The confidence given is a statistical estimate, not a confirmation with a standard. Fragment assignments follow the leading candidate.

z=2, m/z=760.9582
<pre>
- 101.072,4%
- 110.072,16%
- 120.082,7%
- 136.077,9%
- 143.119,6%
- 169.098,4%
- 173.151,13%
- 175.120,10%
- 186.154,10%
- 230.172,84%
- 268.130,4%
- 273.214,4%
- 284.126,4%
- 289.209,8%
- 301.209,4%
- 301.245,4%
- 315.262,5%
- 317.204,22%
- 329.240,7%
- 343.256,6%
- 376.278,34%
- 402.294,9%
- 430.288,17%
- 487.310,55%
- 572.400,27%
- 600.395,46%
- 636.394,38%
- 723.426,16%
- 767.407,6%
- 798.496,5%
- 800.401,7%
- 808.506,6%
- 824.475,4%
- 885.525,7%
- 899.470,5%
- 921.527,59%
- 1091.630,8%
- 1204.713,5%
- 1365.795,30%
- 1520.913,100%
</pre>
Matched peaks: 136.077: immonium Y; 230.172: intact tag; 289.209: a1; 317.204: b1; 376.278: y1; 402.294: a2; 430.288: b2; 487.310: b3; 572.400: a4; 600.395: b4; 636.394: y3; 723.426: y4; 798.496: b6; 824.475: y5; 885.525: b7; 921.527: y6; 1091.630: y8; 1204.713: y9; 1520.913: precursor
Shortlist:
* [TMT6plex]-SLGLPTSPYK[TMT6plex] | 0.99
Modifications: a TMT 6/10/11-plex tag on the N-terminus and a TMT 6/10/11-plex tag on K10; Molecular formula: C65[13C]8H119N13[15N]2O19; Precursor error: +0.2 ppm; Explained intensity: 77%; Bond coverage: 8 of 9; Protein's organism: Cupriavidus necator

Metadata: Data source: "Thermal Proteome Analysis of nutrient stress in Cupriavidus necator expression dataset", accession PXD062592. Sample: Cupriavidus necator H16. Cells lysed in urea or heated over a 30–100 °C gradient then lysed; tryptic digestion, TMT-10plex labelling for thermal profiling; nano-LC C18, 300 min gradient; Q Exactive positive mode, top-12 DDA HCD; MaxQuant search. The sample: strain: H16; material: cells. Digestion was done with trypsin. Acquisition instrument: Q Exactive. Peaks come from MaxQuant's processed lists, in which most multiply charged fragments are given as 1+.